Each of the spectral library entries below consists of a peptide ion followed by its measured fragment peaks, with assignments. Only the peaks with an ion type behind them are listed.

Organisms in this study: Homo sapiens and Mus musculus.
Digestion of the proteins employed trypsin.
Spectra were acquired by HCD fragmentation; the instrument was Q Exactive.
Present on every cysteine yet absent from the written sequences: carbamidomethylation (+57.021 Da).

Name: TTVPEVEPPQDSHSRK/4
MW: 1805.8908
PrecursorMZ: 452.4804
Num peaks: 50
129.1021 3 y1-H2O+
130.0862 4 y1-NH3+
173.1291 1 int(TV-CO)
175.1078 3 a2+
183.1129 1 int(TV-H2O)
185.0922 10 b2-H2O+
195.1133 1 int(PP)
199.1079 8 int(PE-CO)
201.1234 3 int(TV)
203.1029 4 b2+
209.0920 7 int(PE-H2O)
226.1180 5 int(PQ)
227.1026 34 int(PE)
229.1179 4 int(EV)
264.1560 1 y4++
280.1657 1 int(TVP-H2O)
284.1604 18 b3-H2O+
298.1760 4 int(TVP)
302.1714 5 b3+
307.6723 3 y5++
318.8301 3 y8+++
326.1710 24 int(VPE)
341.1456 5 int(PQD)
351.1804 19 y9+++
365.1865 1 y6++
381.2137 1 b4-H2O+
390.2474 4 y3+
399.2215 4 b4+
420.2076 4 y7-H2O++
420.7015 5 y7-NH3++
427.2197 4 y11+++
429.2153 5 y7++
438.1973 6 int(PPQD)
455.2122 7 int(PEVE)
468.7361 5 y8-H2O++
477.7411 66 y8++
510.2564 6 b5-H2O+
517.2619 6 y9-H2O++
517.7568 6 y9-NH3++
526.2678 100 y9++
581.7839 15 y10-H2O++
599.3443 2 a6+
609.3257 7 b6-H2O+
614.3362 12 y5+
627.3347 4 b6+
711.3548 1 y6-H2O+
729.3645 14 y6+
840.3994 1 y7-NH3+
857.4222 7 y7+
954.4730 13 y8+
Reliability: confident, 99%

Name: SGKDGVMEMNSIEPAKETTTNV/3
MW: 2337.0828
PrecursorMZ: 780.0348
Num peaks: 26
215.1026 30 y2-NH3+
232.1285 33 y2+
297.1911 11 int(PAK)
480.7531 26 y9++
544.2730 34 b6+
559.7364 16 b11-H2O++
568.7411 25 b11++
628.3289 11 int(PAKETT)
675.3161 28 b7+
759.3672 11 y14-NH3++
774.3624 17 p-NH3+++
792.4189 10 y7+
804.3559 45 b8+
837.8874 10 b16++
846.4105 11 y8-NH3+
935.3928 36 b9+
943.4739 26 y9-NH3+
960.5007 100 y9+
1049.4395 10 b10+
1071.5210 35 y10-H2O+
1089.5437 41 y10+
1102.5021 11 b21-NH3++
1118.4702 28 b11-H2O+
1136.4775 36 b11+
1249.5580 10 b12+
1378.5892 26 b13+
Reliability: confident, 99%

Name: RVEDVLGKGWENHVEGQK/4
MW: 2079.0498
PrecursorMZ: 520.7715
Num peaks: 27
147.1130 41 y1+
159.0917 14 immonium W
332.1936 18 y3+
406.2051 8 y7++
457.2287 10 int(EDVL)
461.2362 32 y4+
500.2472 100 b4+
507.5954 11 b13+++
507.9293 14 b13+++ isotope
560.3091 20 y5+
583.2830 8 y10-H2O++
583.7720 9 y10-NH3++
592.2763 28 y10++
599.3155 80 b5+
656.3235 9 y11++
676.3229 12 y12-NH3++
684.8393 35 y12++
692.3574 15 b12++
697.3569 9 y6+
712.4034 28 b6+
752.3728 9 b13-NH3++
760.8831 10 b13++
769.4301 19 b7+
810.4207 25 b14++
811.4201 30 y7+
922.4476 8 y8-H2O+
940.4598 13 y8+
Reliability: confident, 99%

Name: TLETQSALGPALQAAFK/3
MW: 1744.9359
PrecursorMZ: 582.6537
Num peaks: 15
129.1025 100 y1-H2O+
130.0865 36 y1-NH3+
147.1126 56 y1+
183.1129 11 y3++
187.1441 49 a2+
197.1286 23 b2-H2O+
215.1390 29 b2+
294.1818 7 y2+
423.2475 44 y8++
564.3189 26 y5+
677.4014 9 y6+
693.3779 37 y14-NH3++
748.4337 21 y7+
845.4898 27 y8+
902.5091 33 y9+
Reliability: confident, 99%